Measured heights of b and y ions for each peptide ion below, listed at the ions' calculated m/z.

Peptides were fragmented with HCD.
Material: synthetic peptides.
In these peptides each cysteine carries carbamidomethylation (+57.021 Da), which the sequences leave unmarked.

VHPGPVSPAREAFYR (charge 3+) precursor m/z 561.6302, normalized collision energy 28
175.119 11 y1
237.135 218 b2
243.129 2 y3^2
334.187 3 b3
391.209 1 b4
488.262 40 b5
505.264 3 y8^2
556.288 11 y4
587.330 7 b6
598.315 5 y10^2
646.841 16 y11^2
675.352 33 y12^2
685.330 2 y5
723.878 999 y13^2
792.408 4 y14^2
1096.553 4 y9

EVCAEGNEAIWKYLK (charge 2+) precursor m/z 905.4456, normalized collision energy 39
147.113 751 y1
229.118 389 b2
260.197 650 y2
389.149 454 b3
423.260 999 y3
460.186 101 b4
551.355 750 y4
737.434 750 y5
760.293 41 b7
791.390 87 y13^2
850.519 198 y6
889.336 50 b8
921.556 149 y7
960.373 35 b9
1050.598 58 y8
1164.641 43 y9
1221.663 179 y10
1350.705 77 y11
1421.742 54 y12

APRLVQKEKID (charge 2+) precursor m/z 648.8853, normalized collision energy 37
169.097 29 b2
247.129 94 y2
325.198 177 b3
375.224 396 y3
438.282 103 b4
461.777 695 b8^2
504.266 54 y4
525.825 999 b9^2
537.351 393 b5
582.367 709 b10^2
632.361 60 y5
665.409 681 b6
793.504 889 b7
922.547 855 b8
1050.642 171 b9

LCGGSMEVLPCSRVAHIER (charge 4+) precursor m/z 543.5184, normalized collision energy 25
175.119 18 y1
274.122 77 b2
277.656 4 y4^2
388.165 7 b4
408.880 167 y10^3
446.575 47 y11^3
475.197 12 b5
479.598 12 y12^3
484.275 5 y8^2
522.612 20 y13^3
564.291 18 y9^2
566.292 23 y14^3
595.303 21 y15^3
606.237 24 b6
612.817 999 y10^2
614.310 38 y16^3
633.317 66 y17^3
669.359 206 y11^2
686.661 105 y18^3
718.893 142 y12^2
735.280 99 b7
783.414 79 y13^2
834.348 113 b8
848.935 12 y14^2